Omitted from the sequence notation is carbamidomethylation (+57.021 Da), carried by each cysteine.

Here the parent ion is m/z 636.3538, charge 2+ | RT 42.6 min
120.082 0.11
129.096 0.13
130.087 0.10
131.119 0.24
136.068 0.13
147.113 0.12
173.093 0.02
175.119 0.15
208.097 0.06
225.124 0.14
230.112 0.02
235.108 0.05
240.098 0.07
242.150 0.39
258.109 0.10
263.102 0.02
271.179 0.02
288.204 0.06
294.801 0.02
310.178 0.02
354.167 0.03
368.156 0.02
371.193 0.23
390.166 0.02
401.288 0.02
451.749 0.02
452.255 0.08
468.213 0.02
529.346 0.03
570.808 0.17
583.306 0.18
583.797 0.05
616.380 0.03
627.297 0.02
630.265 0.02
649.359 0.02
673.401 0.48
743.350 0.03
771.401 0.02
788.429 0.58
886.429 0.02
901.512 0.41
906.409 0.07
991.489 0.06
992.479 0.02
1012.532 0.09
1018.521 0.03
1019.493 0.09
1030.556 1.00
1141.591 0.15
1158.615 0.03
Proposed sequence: IQEIDGSQIIR - 0.99
PTMs: none | Cleavages seen: 10 of 10 | Organism: Brucella abortus | Observed mass: 1270.693 Da | Order not shown by the fragments: none
Labelled peaks: 175.119: y1, 225.124: b2-NH3, 230.112: QE-CO internal, 240.098: QE-H2O internal, 242.150: b2, 258.109: QE internal, 271.179: y2-NH3, 288.204: y2, 354.167: b3-NH3, 371.193: b3, 401.288: y3, 529.346: y4, 570.808: y10-H2O 2+, 616.380: y5, 673.401: y6, 771.401: y7-NH3, 788.429: y7, 901.512: y8, 1030.556: y9, 1141.591: y10-NH3, 1158.615: y10

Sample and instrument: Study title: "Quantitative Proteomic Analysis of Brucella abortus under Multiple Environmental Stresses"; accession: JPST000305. The sample originates from Brucella abortus. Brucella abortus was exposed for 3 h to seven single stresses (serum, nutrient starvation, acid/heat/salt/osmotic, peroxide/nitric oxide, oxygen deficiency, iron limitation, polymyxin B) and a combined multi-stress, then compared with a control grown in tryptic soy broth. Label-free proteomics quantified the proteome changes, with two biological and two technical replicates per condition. Conditions of this sample: strain: 104-M; material: cells. Digestion enzyme: trypsin. Data acquired on Q Exactive.